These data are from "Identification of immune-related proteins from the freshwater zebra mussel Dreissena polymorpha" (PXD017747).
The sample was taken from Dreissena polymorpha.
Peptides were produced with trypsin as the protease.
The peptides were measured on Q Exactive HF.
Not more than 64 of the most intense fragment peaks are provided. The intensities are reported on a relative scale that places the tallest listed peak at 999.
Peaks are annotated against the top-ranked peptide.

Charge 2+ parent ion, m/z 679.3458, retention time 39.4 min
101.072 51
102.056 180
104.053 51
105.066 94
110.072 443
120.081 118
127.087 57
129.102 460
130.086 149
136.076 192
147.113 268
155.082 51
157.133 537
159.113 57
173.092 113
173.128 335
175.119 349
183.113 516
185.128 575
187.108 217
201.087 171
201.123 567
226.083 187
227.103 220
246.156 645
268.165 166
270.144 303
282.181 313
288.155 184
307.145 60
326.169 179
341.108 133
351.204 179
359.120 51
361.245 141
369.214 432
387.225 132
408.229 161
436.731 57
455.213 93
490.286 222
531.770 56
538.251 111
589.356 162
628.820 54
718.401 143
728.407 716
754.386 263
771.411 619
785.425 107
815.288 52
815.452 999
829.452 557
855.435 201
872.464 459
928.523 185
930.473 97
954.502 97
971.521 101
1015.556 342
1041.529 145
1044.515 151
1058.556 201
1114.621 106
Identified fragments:
y1: 147.113
y3: 361.245
y4: 490.286
y5: 589.356
y6: 718.401
y7: 815.452
y7++: 408.229
y8: 930.473
y9: 1044.515
b2: 185.128
y1-H2O: 129.102
y1-NH3: 130.086
a2: 157.133
internal-PEV: 326.169
internal-END-H2O: 341.108
internal-END: 359.120
internal-PEVE: 455.213
immonium E: 102.056
Possible sequences:
- LAENDPEVETIK [99%]
Modifications: none
Precursor mass error: -0.2 ppm
Explained intensity: 31%
Cleavages seen: 9 of 11
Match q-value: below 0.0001
Observed mass: 1356.677 Da
Order taken from the database: L1-A2, T10-I11